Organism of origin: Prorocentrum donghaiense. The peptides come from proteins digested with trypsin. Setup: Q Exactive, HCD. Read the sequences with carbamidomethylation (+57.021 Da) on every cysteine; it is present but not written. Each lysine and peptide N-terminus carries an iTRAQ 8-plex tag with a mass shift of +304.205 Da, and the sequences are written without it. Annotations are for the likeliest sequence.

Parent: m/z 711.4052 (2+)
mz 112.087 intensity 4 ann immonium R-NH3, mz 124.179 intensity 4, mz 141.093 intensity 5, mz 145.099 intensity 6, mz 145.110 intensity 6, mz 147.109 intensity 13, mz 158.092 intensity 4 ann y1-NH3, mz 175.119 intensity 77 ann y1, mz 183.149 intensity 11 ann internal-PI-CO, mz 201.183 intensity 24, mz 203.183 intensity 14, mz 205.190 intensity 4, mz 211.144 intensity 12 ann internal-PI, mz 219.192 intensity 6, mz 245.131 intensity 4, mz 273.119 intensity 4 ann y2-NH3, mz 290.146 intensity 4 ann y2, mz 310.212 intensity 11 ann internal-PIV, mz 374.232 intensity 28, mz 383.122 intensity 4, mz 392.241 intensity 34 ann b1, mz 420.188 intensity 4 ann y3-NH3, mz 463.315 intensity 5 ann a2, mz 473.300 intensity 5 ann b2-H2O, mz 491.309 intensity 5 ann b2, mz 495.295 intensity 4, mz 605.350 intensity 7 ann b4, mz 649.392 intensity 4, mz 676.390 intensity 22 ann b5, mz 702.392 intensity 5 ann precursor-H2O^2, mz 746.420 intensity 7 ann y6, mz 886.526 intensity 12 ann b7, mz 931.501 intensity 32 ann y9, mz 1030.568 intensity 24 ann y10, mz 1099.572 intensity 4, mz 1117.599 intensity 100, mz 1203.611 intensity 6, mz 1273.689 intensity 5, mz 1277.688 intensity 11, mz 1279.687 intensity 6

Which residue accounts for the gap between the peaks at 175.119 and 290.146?
The match is aspartate (D): gap 115.027, residue mass 115.027.

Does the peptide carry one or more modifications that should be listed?
No, none to report.

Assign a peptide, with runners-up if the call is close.
SVGGAPIVFDR
Conf.: 0.99

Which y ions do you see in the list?
y1, y2, y6, y9 and y10.